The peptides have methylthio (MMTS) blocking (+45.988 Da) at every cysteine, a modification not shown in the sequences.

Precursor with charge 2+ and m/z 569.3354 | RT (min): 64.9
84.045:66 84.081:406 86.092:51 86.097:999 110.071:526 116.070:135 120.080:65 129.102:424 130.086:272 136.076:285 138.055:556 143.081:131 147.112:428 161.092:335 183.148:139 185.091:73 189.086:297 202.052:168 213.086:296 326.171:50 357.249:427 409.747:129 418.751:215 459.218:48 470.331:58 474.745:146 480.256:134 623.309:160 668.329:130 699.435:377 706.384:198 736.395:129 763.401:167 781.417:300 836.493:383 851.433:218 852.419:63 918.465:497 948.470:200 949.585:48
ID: STIHTQLPIK [confident]
Share of listed intensity explained: 63%
Bonds covered: 6 of 9
Source protein: Arrestin-related trafficking adapter 6 (ALY1, P36117)
Measured neutral mass: 1136.656 Da
Residues whose order the peaks leave open: S1-T2, T5-Q6, P8-I9
Peak annotations: y(1) = 147.112, y(3) = 357.249, y(4) = 470.331, y(6) = 699.435, y(7) = 836.493, y(7)^2+ = 418.751, y(8) = 949.585, b(2) = 189.086, b(6) = 668.329, b(7) = 781.417, y(1)-H2O = 129.102, y(1)-NH3 = 130.086, y(7)-H2O^2+ = 409.747, b(7)-H2O = 763.401, a(2) = 161.092, internal IHTQ = 480.256, Q-NH3 immonium = 84.045, K-NH3 immonium = 84.081, L/I immonium = 86.097, H immonium = 110.071

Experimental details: The biological material was derived from Saccharomyces cerevisiae. Experimental condition: material: whole cell lysate, affinity pulldown eluate; medium: YPD; time: mid-exponential phase. Enzymatic digestion was performed using trypsin. Acquisition was done on Q Exactive.